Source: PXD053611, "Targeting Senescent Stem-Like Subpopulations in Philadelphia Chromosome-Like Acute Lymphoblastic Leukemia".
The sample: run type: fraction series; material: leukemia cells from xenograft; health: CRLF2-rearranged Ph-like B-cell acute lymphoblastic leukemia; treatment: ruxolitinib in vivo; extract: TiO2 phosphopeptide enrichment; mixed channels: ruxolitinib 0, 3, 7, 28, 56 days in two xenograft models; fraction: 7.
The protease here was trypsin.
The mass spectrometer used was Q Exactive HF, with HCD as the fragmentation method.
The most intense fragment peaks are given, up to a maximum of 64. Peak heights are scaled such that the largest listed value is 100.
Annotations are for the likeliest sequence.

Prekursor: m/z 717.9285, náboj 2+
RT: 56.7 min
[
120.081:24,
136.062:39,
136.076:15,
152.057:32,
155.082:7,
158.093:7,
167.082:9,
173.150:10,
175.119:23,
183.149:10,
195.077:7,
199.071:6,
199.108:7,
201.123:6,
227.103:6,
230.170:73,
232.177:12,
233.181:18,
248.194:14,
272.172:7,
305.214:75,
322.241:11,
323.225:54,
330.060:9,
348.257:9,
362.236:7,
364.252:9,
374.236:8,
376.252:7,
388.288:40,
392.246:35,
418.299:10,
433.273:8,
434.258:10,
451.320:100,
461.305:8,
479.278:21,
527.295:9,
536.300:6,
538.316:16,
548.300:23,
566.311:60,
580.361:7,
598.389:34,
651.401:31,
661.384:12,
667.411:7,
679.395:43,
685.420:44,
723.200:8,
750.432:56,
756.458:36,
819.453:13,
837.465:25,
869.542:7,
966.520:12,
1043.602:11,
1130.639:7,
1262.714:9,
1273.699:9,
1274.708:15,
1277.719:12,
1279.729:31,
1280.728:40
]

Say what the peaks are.
y1 +K(+304.21) 451.32, y2 +F 598.39, y3 +S 685.42, y4 +A 756.46, y5 +I 869.54, y7 +SS 1043.60, b1 +(+304.21)-S 392.25, b2 +S 479.28, b3 +S 566.31, b4 +I 679.40, b5 +A 750.43, b6 +S 837.47, y3-H2O 667.41, b3-H2O 548.30, b4-H2O 661.38, b6-H2O 819.45, b7-H2O 966.52, a1 364.25, a3 538.32, a4 651.40, int SI 201.12, immonium F 120.08, cleaved tag 305.21

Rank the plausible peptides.
(+304.21)-SSSIASFK(+304.21) (very high)

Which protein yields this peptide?
Plastin-2 (Lcp1, Q61233), residues 535 to 542.

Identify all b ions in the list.
b1, b2, b3, b4, b5 and b6.

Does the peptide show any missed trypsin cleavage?
None.